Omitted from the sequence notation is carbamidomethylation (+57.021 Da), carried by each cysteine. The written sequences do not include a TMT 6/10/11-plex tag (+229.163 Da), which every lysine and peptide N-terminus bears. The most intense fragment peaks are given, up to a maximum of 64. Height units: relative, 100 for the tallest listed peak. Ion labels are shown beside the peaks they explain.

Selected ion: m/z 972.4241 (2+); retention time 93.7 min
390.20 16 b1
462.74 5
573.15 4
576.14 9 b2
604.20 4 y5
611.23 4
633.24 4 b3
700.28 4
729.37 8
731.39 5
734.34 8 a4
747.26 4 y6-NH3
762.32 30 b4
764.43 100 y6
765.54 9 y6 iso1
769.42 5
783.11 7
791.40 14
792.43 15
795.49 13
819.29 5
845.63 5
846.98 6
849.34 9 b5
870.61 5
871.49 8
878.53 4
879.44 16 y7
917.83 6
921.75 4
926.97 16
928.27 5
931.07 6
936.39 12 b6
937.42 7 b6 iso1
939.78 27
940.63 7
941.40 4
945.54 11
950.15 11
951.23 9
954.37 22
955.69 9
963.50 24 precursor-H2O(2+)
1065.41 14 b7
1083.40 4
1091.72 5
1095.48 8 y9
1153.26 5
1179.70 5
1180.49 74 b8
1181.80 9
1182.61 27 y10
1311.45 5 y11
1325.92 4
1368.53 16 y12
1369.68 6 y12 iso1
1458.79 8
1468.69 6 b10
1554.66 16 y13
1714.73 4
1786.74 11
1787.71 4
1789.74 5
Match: CWGESSEDCQSLTR (near certain)
PTMs: only the fixed ones
Formula: C75[13C]4H123N22[15N]O30S2
Monoisotopic mass: 1942.8352 Da
Error: -0.8 ppm
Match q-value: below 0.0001
From protein: Receptor tyrosine-protein kinase erbB-2 (ERBB2, P04626)
Location: 204-217
Observed mass: 1942.834 Da

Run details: The sample under study is from Homo sapiens. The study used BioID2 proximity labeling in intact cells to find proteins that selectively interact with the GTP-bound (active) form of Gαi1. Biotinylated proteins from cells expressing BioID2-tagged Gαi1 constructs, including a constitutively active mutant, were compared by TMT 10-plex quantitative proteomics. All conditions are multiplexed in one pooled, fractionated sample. Reduction with DTT, chloroacetamide alkylation, trypsin digestion, C18 desalting, TMT10plex labeling, pooled, high-pH reversed-phase fractionation into 8 fractions; nano-LC C18 50 cm, Orbitrap Fusion, multinotch SPS-MS3 quantitation. Digest: trypsin. Acquisition: CID on Orbitrap Fusion. Fragments were measured at unit resolution, so match them within 0.5 m/z.